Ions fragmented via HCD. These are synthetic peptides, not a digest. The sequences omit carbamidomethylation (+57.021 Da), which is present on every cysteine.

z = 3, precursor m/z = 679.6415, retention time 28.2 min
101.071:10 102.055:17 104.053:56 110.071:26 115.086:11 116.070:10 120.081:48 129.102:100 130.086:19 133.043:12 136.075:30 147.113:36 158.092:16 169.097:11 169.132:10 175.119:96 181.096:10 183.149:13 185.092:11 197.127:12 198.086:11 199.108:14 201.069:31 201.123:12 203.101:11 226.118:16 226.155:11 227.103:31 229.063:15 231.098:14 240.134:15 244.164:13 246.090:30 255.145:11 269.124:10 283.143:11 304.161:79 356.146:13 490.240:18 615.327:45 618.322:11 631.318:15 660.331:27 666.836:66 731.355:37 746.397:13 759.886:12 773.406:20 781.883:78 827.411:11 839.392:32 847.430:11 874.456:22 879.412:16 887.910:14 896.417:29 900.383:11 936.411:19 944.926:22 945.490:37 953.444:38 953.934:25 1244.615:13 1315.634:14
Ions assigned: immonium E 102.055 | immonium M 104.053 | immonium C(cam) 133.043 | y1-NH3 158.092 | y1 175.119 | int. TE-CO 203.101 | b2-NH3 229.063 | int. TE 231.098 | b2 246.090 | y2 304.161 | y10²⁺ 631.318 | y5 660.331 | y11²⁺ 666.836 | y12²⁺ 731.355 | y6 773.406 | y13²⁺ 781.883 | y14²⁺ 839.392 | y7 874.456 | y15-NH3²⁺ 887.910 | y15²⁺ 896.417 | y16-NH3²⁺ 944.926 | y8 945.490 | y16²⁺ 953.444 | y10-NH3 1244.615 | y11-NH3 1315.634
Possible sequences:
- MNNDTEACRATLNLEER (confident, 99%)
Calculated mass: 2035.9051 Da; Share of listed intensity explained: 52%; Observed mass: 2035.903 Da; Residues whose order the peaks leave open: C8-R9, N13-E15